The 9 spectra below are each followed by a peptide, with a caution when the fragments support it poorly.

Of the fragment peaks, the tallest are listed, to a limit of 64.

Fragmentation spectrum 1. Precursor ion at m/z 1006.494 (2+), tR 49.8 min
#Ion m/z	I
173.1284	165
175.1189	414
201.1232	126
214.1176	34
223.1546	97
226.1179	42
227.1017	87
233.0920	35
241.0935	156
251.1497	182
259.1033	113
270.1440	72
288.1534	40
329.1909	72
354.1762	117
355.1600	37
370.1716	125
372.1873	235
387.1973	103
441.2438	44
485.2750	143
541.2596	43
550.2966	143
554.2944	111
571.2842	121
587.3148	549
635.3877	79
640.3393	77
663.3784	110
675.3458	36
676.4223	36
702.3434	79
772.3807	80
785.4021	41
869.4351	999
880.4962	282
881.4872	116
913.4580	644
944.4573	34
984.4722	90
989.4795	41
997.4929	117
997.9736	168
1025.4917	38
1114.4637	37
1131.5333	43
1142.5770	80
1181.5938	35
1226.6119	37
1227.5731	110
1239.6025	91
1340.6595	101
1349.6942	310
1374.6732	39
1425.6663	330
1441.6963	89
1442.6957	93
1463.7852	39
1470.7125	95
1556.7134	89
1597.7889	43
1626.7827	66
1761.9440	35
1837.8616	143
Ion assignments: 175.1189 [y1]; 387.1973 [y3]; 587.3148 [y5]; 702.3434 [y6]; 1227.5731 [y10]; 1340.6595 [y11]; 1441.6963 [y12]; 1556.7134 [y13]; 913.4580 [y15^2]; 571.2842 [b5]; 1181.5938 [b10]; 1425.6663 [b12]; 1837.8616 [b16]; 370.1716 [y3-NH3]; 880.4962 [b8-H2O]; 441.2438 [b8-NH3^2]; 997.4929 [parent-H2O^2]; 997.9736 [parent-NH3^2]; 173.1284 [SL-CO internal]; 201.1232 [SL internal]; 1442.6957 [y12 13C]
Candidate: GELRDTILD(-h2o)WEDSLPDR
ID confidence: medium
Observed mass: 2010.973 Da

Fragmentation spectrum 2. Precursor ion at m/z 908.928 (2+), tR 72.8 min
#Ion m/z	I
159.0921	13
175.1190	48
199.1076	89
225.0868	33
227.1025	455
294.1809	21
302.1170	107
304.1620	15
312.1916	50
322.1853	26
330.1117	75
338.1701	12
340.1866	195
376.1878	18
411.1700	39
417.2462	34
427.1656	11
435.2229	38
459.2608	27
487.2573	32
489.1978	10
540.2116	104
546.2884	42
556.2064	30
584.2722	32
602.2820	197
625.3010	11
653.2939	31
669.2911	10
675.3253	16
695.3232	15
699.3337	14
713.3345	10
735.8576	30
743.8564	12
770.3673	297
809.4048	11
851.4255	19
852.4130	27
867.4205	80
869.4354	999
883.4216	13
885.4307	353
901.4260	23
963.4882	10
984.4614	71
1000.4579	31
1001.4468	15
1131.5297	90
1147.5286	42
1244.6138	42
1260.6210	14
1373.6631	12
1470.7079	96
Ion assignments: none
Candidate: no peptide assigned
Observed mass: 1815.841 Da

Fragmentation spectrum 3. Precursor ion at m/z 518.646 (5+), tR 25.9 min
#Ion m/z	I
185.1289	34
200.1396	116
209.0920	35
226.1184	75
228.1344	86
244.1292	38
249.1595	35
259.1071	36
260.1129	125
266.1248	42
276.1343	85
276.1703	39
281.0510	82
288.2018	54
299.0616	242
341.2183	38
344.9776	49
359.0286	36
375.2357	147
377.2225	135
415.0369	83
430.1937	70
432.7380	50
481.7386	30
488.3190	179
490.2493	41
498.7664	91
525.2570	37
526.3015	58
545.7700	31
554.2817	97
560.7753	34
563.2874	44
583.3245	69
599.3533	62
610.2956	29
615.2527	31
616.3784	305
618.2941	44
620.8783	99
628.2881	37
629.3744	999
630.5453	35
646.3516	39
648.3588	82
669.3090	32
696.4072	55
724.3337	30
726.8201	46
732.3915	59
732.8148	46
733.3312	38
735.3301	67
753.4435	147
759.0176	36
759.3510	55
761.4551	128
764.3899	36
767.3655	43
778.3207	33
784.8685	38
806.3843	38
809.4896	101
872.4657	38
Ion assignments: 288.2018 [y2]; 375.2357 [y3]; 488.3190 [y4]; 616.3784 [y5]; 753.4435 [y6]; 377.2225 [y6^2]; 498.7664 [y8^2]; 563.2874 [y9^2]; 735.3301 [y12^2]; 784.8685 [y13^2]; 759.0176 [y18^3]; 430.1937 [b4]; 560.7753 [b9^2]; 618.2941 [b10^2]; 599.3533 [y5-NH3]; 432.7380 [y7-H2O^2]; 490.2493 [y8-NH3^2]; 554.2817 [y9-H2O^2]; 669.3090 [y11-NH3^2]; 726.8201 [y12-NH3^2]; 759.3510 [y18^3 13C]
Candidate: ADKDYH(ox)FKVDNDENEHQLSLR
ID confidence: medium
Observed mass: 2588.194 Da

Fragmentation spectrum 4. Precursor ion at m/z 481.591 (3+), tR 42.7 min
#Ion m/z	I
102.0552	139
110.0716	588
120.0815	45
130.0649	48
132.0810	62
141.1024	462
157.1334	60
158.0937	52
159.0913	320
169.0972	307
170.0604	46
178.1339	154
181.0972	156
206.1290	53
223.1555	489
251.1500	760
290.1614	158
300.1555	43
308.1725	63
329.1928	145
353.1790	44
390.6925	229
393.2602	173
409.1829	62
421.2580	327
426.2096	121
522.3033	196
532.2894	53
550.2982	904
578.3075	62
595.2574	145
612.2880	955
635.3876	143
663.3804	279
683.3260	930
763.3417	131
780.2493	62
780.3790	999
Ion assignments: 329.1928 [y3]; 426.2096 [y4]; 612.2880 [y5]; 683.3260 [y6]; 780.3790 [y7]; 390.6925 [y7^2]; 251.1500 [b2]; 308.1725 [b3]; 421.2580 [b4]; 550.2982 [b5]; 663.3804 [b6]; 158.0937 [y1-NH3]; 409.1829 [y4-NH3]; 595.2574 [y5-NH3]; 290.1614 [b3-H2O]; 532.2894 [b5-H2O]; 223.1555 [a2]; 393.2602 [a4]; 522.3033 [a5]; 635.3876 [a6]; 141.1024 [PA-CO internal]; 169.0972 [PA internal]; 300.1555 [GLE internal]; 102.0552 [immonium E]; 110.0716 [immonium H]; 159.0913 [immonium W]
Candidate: HLGLEIPAWD(-h2o)GPR
ID confidence: fairly high
Mods: dehydration on D10; Monoisotopic mass: 1441.7466 Da; Observed mass: 1441.751 Da

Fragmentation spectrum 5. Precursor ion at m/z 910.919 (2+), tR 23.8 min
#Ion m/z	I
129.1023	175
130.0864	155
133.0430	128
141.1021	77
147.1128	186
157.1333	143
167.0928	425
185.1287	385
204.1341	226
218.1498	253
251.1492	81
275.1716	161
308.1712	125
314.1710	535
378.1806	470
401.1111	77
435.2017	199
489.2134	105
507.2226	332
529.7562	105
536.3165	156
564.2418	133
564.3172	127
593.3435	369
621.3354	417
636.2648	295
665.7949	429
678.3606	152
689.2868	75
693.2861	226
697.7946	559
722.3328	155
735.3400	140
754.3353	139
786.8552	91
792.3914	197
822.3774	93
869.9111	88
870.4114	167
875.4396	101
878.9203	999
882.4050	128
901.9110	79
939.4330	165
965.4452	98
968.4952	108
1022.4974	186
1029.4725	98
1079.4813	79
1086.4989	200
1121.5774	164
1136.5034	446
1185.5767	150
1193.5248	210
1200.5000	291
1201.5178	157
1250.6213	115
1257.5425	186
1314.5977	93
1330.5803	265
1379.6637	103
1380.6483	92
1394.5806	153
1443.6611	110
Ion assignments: 147.1128 [y1]; 218.1498 [y2]; 378.1806 [y3]; 507.2226 [y4]; 636.2648 [y5]; 735.3400 [y6]; 882.4050 [y7]; 1200.5000 [y10]; 1394.5806 [y11]; 697.7946 [y11^2]; 754.3353 [y12^2]; 185.1287 [b2]; 314.1710 [b3]; 621.3354 [b5]; 678.3606 [b6]; 792.3914 [b7]; 939.4330 [b8]; 1086.4989 [b9]; 1185.5767 [b10]; 1443.6611 [b12]; 722.3328 [b12^2]; 129.1023 [y1-H2O]; 130.0864 [y1-NH3]; 489.2134 [y4-H2O]; 965.4452 [y8-CH4SO]; 1079.4813 [y9-CH4SO]; 1136.5034 [y10-CH4SO]; 1330.5803 [y11-CH4SO]; 665.7949 [y11-CH4SO^2]; 689.2868 [y11-NH3^2]; 875.4396 [b8-CH4SO]; 1121.5774 [b10-CH4SO]; 1250.6213 [b11-CH4SO]; 1379.6637 [b12-CH4SO]; 157.1333 [a2]; 593.3435 [a5]; 878.9203 [parent-CH4SO^2]; 901.9110 [parent-H2O^2]; 308.1712 [LH(cam) internal]; 133.0430 [immonium C(cam)]
Candidate: LAELH(cam)GNM(ox)FVEEC(cam)AK
ID confidence: medium
Observed mass: 1819.823 Da

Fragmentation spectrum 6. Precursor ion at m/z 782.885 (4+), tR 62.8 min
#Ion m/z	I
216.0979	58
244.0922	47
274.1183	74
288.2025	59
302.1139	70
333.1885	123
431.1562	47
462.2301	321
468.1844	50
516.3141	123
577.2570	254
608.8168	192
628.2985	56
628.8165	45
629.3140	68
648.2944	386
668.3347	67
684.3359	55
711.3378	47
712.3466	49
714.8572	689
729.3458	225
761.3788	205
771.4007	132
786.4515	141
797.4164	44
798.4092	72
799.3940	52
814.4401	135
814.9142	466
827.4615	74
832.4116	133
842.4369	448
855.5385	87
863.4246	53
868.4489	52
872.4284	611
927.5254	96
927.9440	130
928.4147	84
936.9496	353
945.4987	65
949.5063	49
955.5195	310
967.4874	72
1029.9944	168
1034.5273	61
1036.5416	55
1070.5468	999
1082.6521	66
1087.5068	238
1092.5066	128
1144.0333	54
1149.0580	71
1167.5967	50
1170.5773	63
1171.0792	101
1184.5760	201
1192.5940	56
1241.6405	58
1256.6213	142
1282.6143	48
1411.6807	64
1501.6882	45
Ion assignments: 333.1885 [y3]; 462.2301 [y4]; 577.2570 [y5]; 648.2944 [y6]; 761.3788 [y7]; 832.4116 [y8]; 945.4987 [y9]; 608.8168 [y11^2]; 714.8572 [y13^2]; 771.4007 [y14^2]; 814.9142 [y15^2]; 872.4284 [y16^2]; 936.9496 [y17^2]; 1029.9944 [y18^2]; 1087.5068 [y19^2]; 244.0922 [b2]; 628.2985 [b5]; 729.3458 [b6]; 842.4369 [b7]; 955.5195 [b8]; 1070.5468 [b9]; 1256.6213 [b10]; 628.8165 [b10^2]; 1092.5066 [b18^2]; 1149.0580 [b19^2]; 1184.5760 [b20^2]; 1411.6807 [y13-NH3]; 863.4246 [y16-H2O^2]; 927.9440 [y17-H2O^2]; 711.3378 [b6-H2O]; 684.3359 [b11-H2O^2]; 216.0979 [a2]; 814.4401 [a7]; 927.5254 [a8]; 274.1183 [DW-CO internal]; 302.1139 [DW internal]; 431.1562 [DWE internal]; 668.3347 [PDRDLA internal]; 629.3140 [b10^2 13C]
Candidate: (cam)-GELRDTILDWEDSLPDRDLALADEASR
ID confidence: very low
Lower-ranked matches: GE(cam)LRDTILDWEDSLPDRDLALADEASR - very low; GELRD(cam)TILDWEDSLPDRDLALADEASR - very low
These differ only in where the modification sits.
Observed mass: 3127.511 Da

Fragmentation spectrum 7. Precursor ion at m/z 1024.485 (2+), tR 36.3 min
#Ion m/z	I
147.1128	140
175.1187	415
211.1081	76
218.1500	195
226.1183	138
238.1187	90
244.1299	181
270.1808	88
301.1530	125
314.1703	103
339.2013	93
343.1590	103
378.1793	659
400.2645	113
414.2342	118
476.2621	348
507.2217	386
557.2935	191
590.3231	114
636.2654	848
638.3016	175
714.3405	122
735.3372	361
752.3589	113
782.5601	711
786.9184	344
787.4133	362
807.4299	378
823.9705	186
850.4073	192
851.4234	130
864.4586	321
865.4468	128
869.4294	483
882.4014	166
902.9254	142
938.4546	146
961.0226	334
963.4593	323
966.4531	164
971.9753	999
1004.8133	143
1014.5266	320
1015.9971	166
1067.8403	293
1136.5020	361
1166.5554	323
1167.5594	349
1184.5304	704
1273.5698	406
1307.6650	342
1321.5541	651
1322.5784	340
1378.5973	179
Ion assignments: 147.1128 [y1]; 218.1500 [y2]; 378.1793 [y3]; 507.2217 [y4]; 636.2654 [y5]; 735.3372 [y6]; 882.4014 [y7]; 1184.5304 [y9]; 1378.5973 [y11]; 902.9254 [y15^2]; 244.1299 [b2]; 557.2935 [b5]; 807.4299 [b7]; 864.4586 [b8]; 1166.5554 [b10]; 226.1183 [b2-H2O]; 339.2013 [b3-H2O]; 314.1703 [LAE internal]; 1167.5594 [b10 13C]
Candidate: DKLAELHGNM(cam)FVEEC(cam)AK
ID confidence: low
Lower-ranked matches: DKLAELH(cam)GNMFVEEC(cam)AK - very low
These differ only in where the modification sits.
Observed mass: 2046.955 Da

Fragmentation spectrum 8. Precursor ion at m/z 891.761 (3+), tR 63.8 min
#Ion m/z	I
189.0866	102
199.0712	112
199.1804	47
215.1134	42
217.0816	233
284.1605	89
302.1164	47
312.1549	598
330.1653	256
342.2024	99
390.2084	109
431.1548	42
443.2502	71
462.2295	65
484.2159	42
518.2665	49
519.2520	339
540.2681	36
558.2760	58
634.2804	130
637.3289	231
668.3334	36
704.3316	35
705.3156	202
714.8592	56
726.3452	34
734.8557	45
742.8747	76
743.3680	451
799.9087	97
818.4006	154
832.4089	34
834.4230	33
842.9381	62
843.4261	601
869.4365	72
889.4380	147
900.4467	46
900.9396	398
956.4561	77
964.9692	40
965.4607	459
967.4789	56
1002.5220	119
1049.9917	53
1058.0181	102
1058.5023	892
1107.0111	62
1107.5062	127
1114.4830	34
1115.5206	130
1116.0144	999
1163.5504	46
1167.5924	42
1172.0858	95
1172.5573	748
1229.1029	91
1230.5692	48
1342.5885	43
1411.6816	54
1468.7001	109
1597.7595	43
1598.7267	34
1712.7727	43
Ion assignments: 519.2520 [y4]; 634.2804 [y5]; 705.3156 [y6]; 818.4006 [y7]; 889.4380 [y8]; 1002.5220 [y9]; 637.3289 [y11^2]; 743.3680 [y13^2]; 799.9087 [y14^2]; 843.4261 [y15^2]; 900.9396 [y16^2]; 965.4607 [y17^2]; 1058.5023 [y18^2]; 1116.0144 [y19^2]; 1172.5573 [y20^2]; 1229.1029 [y21^2]; 217.0816 [b2]; 330.1653 [b3]; 443.2502 [b4]; 558.2760 [b5]; 1468.7001 [y13-NH3]; 734.8557 [y13-NH3^2]; 834.4230 [y15-H2O^2]; 956.4561 [y17-H2O^2]; 1049.9917 [y18-NH3^2]; 1107.0111 [y19-H2O^2]; 1107.5062 [y19-NH3^2]; 1163.5504 [y20-H2O^2]; 199.0712 [b2-H2O]; 312.1549 [b3-H2O]; 540.2681 [b5-H2O]; 726.3452 [b6-H2O]; 189.0866 [a2]; 342.2024 [ILD internal]; 431.1548 [DWE internal]; 484.2159 [PDRD internal]; 668.3334 [PDRDLA internal]
Candidate: DTILDWEDSLPDRDLALADE(cam)ASR
ID confidence: very low
Lower-ranked matches: DTILDWEDSLPDRDLALAD(cam)EASR - very low
These differ only in where the modification sits.
Observed mass: 2672.261 Da

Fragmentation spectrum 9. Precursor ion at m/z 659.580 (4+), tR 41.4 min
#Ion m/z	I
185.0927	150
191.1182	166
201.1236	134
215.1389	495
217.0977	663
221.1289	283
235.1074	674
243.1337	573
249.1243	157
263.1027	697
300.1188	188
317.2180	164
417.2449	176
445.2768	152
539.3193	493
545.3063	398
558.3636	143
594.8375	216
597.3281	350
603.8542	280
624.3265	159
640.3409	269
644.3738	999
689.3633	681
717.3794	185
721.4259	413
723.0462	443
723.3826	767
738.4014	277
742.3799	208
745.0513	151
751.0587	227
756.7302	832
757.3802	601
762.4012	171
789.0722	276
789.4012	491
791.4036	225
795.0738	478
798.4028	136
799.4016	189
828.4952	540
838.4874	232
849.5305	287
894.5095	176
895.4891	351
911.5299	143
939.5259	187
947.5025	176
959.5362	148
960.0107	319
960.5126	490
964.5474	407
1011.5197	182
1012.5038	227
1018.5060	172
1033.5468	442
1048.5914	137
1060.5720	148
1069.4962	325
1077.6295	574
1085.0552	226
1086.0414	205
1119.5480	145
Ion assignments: 417.2449 [y3]; 545.3063 [y4]; 644.3738 [y5]; 828.4952 [y7]; 959.5362 [y8]; 762.4012 [y13^2]; 1086.0414 [y18^2]; 263.1027 [b2]; 235.1074 [a2]
Candidate: FDTTFE(cam)SARPTQTHMALVQLER
ID confidence: very low
Lower-ranked matches: FDTTFESARPTQTH(cam)MALVQLER - very low
These differ only in where the modification sits.
Observed mass: 2634.291 Da

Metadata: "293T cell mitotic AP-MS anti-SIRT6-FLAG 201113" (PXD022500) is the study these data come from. organism=Homo sapiens. The sample: strain: HEK293T; material: cells; treatment: paclitaxel (mitotic arrest); time: mitosis; medium: DMEM with 10% fetal bovine serum; extract: anti-FLAG immunoprecipitation, in-gel digest. Proteins were subjected to digestion with trypsin. How were the spectra acquired? On Q Exactive HF, using HCD.